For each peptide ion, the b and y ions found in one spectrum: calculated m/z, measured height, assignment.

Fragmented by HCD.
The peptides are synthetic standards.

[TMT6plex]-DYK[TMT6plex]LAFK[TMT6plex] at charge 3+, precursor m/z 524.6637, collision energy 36
345.20	20 <b1>
376.28	11 <y1>
433.26	11 <b3²⁺>
489.80	13 <b4²⁺>
508.26	4 <b2>
523.34	16 <y2>
525.32	100 <b5²⁺>
532.87	7 <y5²⁺>
594.38	16 <y3>
598.86	8 <b6²⁺>
614.40	34 <y6²⁺>
865.52	1 <b3>
978.60	1 <b4>
1049.64	2 <b5>

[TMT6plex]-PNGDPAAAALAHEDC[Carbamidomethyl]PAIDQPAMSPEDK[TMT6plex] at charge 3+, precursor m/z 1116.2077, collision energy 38
376.28	70 <y1>
441.27	5 <b2>
491.30	13 <y2>
613.31	100 <b4>
620.35	3 <y3>
658.35	12 <b12²⁺>
717.40	58 <y4>
722.87	16 <b13²⁺>
780.39	30 <b14²⁺>
781.40	14 <b6>
804.43	36 <y5>
852.44	20 <b7>
860.40	21 <b15²⁺>
908.93	7 <b16²⁺>
923.48	20 <b8>
935.47	14 <y6>
944.45	14 <b17²⁺>
994.52	33 <b9>
1006.51	8 <y7>
1058.50	10 <b19²⁺>
1103.56	39 <y8>
1107.60	27 <b10>
1122.53	4 <b20²⁺>
1178.64	37 <b11>
1206.58	3 <b22²⁺>
1231.62	5 <y9>
1346.65	10 <y10>
1559.77	3 <b14>
1627.82	4 <y13>

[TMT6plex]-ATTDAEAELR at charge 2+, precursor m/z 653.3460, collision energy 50
175.12	100 <y1>
288.20	73 <y2>
301.21	32 <b1>
402.26	11 <b2>
417.25	2 <y3>
488.28	11 <y4>
503.30	5 <b3>
617.33	2 <y5>
618.33	49 <b4>
688.36	12 <y6>
689.37	21 <b5>
803.39	1 <y7>
818.41	14 <b6>
889.45	2 <b7>

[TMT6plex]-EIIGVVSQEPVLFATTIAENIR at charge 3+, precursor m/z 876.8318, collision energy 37
175.12	16 <y1>
359.21	8 <b1>
402.25	11 <y3>
472.30	20 <b2>
531.29	13 <y4>
585.38	25 <b3>
602.33	25 <y5>
642.40	52 <b4>
715.41	26 <y6>
741.47	100 <b5>
816.46	21 <y7>
840.54	77 <b6>
917.51	42 <y8>
927.57	23 <b7>
988.54	46 <y9>
1055.63	13 <b8>
1135.61	56 <y10>
1184.67	57 <b9>
1248.69	30 <y11>
1281.73	5 <b10>
1347.76	7 <y12>
1380.79	7 <b11>
1444.82	53 <y13>

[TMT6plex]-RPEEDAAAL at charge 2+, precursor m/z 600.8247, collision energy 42
132.10	14 <y1>
203.14	10 <y2>
371.21	5 <b4²⁺>
386.27	7 <b1>
428.72	100 <b5²⁺>
464.24	30 <b6²⁺>
499.76	27 <b7²⁺>
535.28	5 <b8²⁺>
589.28	4 <y6>
612.37	5 <b3>
741.41	2 <b4>
856.44	20 <b5>
927.47	11 <b6>
998.51	6 <b7>
1069.55	2 <b8>

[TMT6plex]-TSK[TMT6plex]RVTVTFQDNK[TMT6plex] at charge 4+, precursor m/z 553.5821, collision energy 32
367.21	4 <y4²⁺>
376.28	32 <y1>
444.62	12 <b8³⁺>
490.32	44 <y2>
493.64	24 <b9³⁺>
536.33	96 <b10³⁺>
574.67	100 <b11³⁺>
605.35	60 <y3>
612.68	12 <b12³⁺>
615.90	4 <b7²⁺>
666.42	16 <b8²⁺>
733.40	12 <y4>
739.96	20 <b9²⁺>
803.99	8 <b10²⁺>
861.50	8 <b11²⁺>

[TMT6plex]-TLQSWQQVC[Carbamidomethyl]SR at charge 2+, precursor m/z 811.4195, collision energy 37
175.12	57 <y1>
262.15	15 <y2>
331.22	100 <b1>
422.18	24 <y3>
444.30	55 <b2>
521.25	23 <y4>
572.36	78 <b3>
649.31	20 <y5>
659.39	70 <b4>
777.37	20 <y6>
845.47	30 <b5>
963.45	24 <y7>
973.53	38 <b6>
1050.48	40 <y8>
1101.59	27 <b7>
1178.54	34 <y9>
1200.66	10 <b8>
1291.62	28 <y10>
1447.72	9 <b10>

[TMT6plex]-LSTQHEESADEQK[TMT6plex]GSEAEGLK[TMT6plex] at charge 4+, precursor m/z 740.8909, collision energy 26
376.28	57 <y1>
398.73	61 <b5²⁺>
463.25	100 <b6²⁺>
489.36	18 <y2>
527.77	86 <b7²⁺>
546.38	61 <y3>
571.29	47 <b8²⁺>
606.81	10 <b9²⁺>
648.00	47 <b13³⁺>
659.39	45 <b4>
664.32	43 <b10²⁺>
675.42	33 <y4>
688.91	22 <y9²⁺>
696.02	18 <b15³⁺>
722.37	12 <y16³⁺>
728.84	29 <b11²⁺>
739.03	41 <b16³⁺>
746.46	31 <y5>
752.94	31 <y10²⁺>
762.71	47 <b17³⁺>
768.06	24 <y17³⁺>
796.45	12 <b5>
805.73	53 <b18³⁺>
817.46	41 <y11²⁺>
824.73	31 <b19³⁺>
862.43	27 <b20³⁺>
874.98	45 <y12²⁺>
910.49	27 <y13²⁺>
954.01	65 <y14²⁺>
1018.53	55 <y15²⁺>
1019.56	53 <y8>
1083.05	41 <y16²⁺>

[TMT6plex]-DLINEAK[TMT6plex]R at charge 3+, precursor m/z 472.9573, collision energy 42
175.12	90 <y1>
266.69	5 <y2²⁺>
302.21	51 <y3²⁺>
345.20	100 <b1>
366.73	7 <y4²⁺>
423.75	8 <y5²⁺>
458.28	97 <b2>
480.30	10 <y6²⁺>
532.38	1 <y2>
536.84	39 <y7²⁺>
571.37	28 <b3>
603.41	3 <y3>
621.88	14 <b7²⁺>
685.41	19 <b4>
732.46	2 <y4>
814.45	11 <b5>
846.50	6 <y5>
885.49	6 <b6>
959.58	2 <y6>

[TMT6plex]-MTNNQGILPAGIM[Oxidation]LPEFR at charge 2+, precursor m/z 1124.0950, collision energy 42
175.12	68 <y1>
322.19	98 <y2>
361.21	78 <b1>
462.26	41 <b2>
548.28	57 <y4>
576.30	41 <b3>
661.37	29 <y5>
690.34	43 <b4>
818.40	37 <b5>
875.42	100 <b6>
988.51	60 <b7>
1101.59	33 <b8>
1326.70	4 <b11>

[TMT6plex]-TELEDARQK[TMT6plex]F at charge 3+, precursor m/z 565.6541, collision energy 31
166.09	1 <y1>
331.22	1 <b1>
439.77	100 <y5²⁺>
460.26	4 <b2>
497.29	4 <y6²⁺>
522.78	2 <b7²⁺>
523.34	4 <y2>
573.34	4 <b3>
618.35	3 <y8²⁺>
651.40	5 <y3>
682.87	2 <y9²⁺>
702.39	5 <b4>
817.41	57 <b5>
888.45	2 <b6>

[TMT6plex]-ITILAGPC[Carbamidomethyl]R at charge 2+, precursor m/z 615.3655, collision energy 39
175.12	64 <y1>
335.15	3 <y2>
343.25	65 <b1>
432.20	16 <y3>
444.30	89 <b2>
489.22	29 <y4>
557.39	100 <b3>
560.26	30 <y5>
670.47	81 <b4>
673.35	33 <y6>
741.51	38 <b5>
786.43	24 <y7>
798.53	49 <b6>
887.48	77 <y8>